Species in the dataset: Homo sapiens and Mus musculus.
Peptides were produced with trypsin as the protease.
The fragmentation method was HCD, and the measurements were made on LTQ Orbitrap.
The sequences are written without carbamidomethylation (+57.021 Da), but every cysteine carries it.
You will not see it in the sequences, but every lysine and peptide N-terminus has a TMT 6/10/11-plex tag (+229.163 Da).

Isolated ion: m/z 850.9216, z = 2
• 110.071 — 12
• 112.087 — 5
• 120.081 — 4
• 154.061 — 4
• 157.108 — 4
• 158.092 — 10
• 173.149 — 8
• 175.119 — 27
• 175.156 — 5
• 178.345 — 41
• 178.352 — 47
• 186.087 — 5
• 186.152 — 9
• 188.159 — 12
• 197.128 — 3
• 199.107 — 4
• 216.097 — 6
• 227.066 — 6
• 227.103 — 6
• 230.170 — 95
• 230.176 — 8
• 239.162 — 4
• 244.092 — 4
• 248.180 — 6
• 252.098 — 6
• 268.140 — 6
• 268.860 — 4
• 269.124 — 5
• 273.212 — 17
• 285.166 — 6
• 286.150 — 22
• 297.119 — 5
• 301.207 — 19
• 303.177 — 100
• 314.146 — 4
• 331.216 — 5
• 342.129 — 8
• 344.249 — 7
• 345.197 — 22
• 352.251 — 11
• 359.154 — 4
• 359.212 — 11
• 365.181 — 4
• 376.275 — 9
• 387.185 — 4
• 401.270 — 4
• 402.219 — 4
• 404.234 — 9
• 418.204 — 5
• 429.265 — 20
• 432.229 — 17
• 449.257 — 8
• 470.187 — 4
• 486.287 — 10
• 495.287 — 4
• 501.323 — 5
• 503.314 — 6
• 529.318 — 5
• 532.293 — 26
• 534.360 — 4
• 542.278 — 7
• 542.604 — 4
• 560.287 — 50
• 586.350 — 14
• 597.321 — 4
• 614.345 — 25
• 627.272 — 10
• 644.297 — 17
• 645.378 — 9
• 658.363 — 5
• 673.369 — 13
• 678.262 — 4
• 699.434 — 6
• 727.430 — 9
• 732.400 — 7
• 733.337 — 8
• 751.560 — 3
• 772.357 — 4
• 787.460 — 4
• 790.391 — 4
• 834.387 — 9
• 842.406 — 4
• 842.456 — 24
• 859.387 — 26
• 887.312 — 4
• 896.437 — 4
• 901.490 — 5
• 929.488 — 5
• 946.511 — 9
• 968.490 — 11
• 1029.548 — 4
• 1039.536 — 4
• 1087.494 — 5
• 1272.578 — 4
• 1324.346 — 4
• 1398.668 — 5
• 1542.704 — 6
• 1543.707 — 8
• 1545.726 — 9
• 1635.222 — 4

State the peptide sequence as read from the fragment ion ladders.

The 2+ precursor ion, m/z 850.9216, has neutral mass 1699.829 Da.

y ions, from the C-terminus, starting at water plus a proton (19.018):
y1 175.119: +156.101 = R
y2 303.177: +128.058 = Q
y3 418.204: +115.027 = D
y5 644.297: +226.093 = a gap, perhaps E + P
y6 772.357: +128.060 = Q
y7 859.387: +87.030 = S
y9 1087.494: +228.107 = a gap, perhaps D + L/I, or E + V, or M + P
y11 1272.578: +185.084 = a gap, perhaps A + N, or G + Q
Spacing between the final y ion and MH+: 428.26 = a gap, perhaps A + Q, after taking off the terminal +229.16

b ladder as read from the N-terminus, with a proton (1.007) as the base:
b1 301.207: +300.200 = A with the terminal +229.16
b2 429.265: +128.058 = Q
b3 486.287: +57.022 = G
b4 614.345: +128.058 = Q
b5 727.430: +113.085 = L/I
b6 842.456: +115.026 = D
b7 929.488: +87.032 = S
b? 1398.668: +469.180 = a gap of unknown composition
Difference between MH+ less water and the last b ion: 284.16 = a gap, perhaps Q + R

That gives AQGQLDSQ<gap 226.093>DQR; these steps do not settle the rest. L = Leu or Ile.

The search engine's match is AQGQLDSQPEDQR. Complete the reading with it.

Gap 226.093 -> PE (226.095)
Calculated mass 1699.833 Da; observed 1699.829 Da.

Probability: 0.99
Explained peaks:
imm. R-NH3 112.09
y1-H2O 157.11
y1-NH3 158.09
y1 175.12
tag ion 230.17
a1 273.21
y2-H2O 285.17
y2-NH3 286.15
b1 301.21
y2 303.18
int(QGQ) 314.15
int(PED) 342.13
a2 401.27
y3 418.20
b2 429.27
int(QPED) 470.19
b3 486.29
a4 586.35
b4-NH3 597.32
b4 614.35
y5-NH3 627.27
y5 644.30
a5 699.43
b5 727.43
y6 772.36
parent-NH3²⁺ 842.41
b6 842.46
y7 859.39
a7 901.49
b7 929.49
b8-H2O 1039.54
y9 1087.49
y11 1272.58
b11 1398.67